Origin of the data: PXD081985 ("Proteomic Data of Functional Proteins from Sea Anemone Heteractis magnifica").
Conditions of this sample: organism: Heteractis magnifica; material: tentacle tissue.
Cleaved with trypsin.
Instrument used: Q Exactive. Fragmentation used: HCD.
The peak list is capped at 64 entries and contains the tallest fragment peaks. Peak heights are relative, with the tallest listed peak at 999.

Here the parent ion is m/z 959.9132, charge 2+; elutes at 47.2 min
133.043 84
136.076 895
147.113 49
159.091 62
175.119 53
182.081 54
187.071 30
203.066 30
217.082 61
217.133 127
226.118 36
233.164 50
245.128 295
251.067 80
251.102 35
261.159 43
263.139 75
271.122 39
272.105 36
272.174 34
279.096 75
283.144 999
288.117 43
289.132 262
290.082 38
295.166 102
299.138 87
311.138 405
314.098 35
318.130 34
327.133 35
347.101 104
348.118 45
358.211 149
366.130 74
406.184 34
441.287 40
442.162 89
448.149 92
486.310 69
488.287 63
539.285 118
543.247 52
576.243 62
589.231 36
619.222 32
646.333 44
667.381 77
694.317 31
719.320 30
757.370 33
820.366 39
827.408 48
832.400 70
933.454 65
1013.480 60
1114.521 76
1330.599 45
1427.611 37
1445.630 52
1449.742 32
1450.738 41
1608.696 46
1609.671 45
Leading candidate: FYYDSETGEC(+57.02)KPFIY
Posterior probability: 99%
Formula: C90H119N17O28S; Monoisotopic mass: 1917.8131 Da; Explained intensity: 80%; Cleavages seen: 10 of 14; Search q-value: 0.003
Marked peaks: 182.081 y1 +Y, 295.166 y2 +I, 539.285 y4 +PF, 667.381 y5 +K, 827.408 y6 +C(+57.02), 1013.480 y8 +GE, 1114.521 y9 +T, 1330.599 y11 +SE, 1445.630 y12 +D, 1608.696 y13 +Y, 311.138 b2 +FY, 589.231 b4 +YD, 1427.611 y12-H2O, 283.144 a2, 187.071 internal-GE, 203.066 internal-DS, 217.082 internal-SE, 217.133 internal-PF-CO, 233.164 internal-FI-CO, 245.128 internal-PF, 251.102 internal-YD-CO, 261.159 internal-FI, 279.096 internal-YD, 288.117 internal-ETG, 289.132 internal-C(+57.02)K, 290.082 internal-EC(+57.02), 299.138 internal-YY-CO, 318.130 internal-SET, 327.133 internal-YY, 347.101 internal-GEC(+57.02), 348.118 internal-YDS-H2O, 358.211 internal-PFI, 366.130 internal-YDS, 442.162 internal-YYD, 448.149 internal-TGEC(+57.02), 486.310 internal-KPFI, 133.043 immonium C(cam), 136.076 immonium Y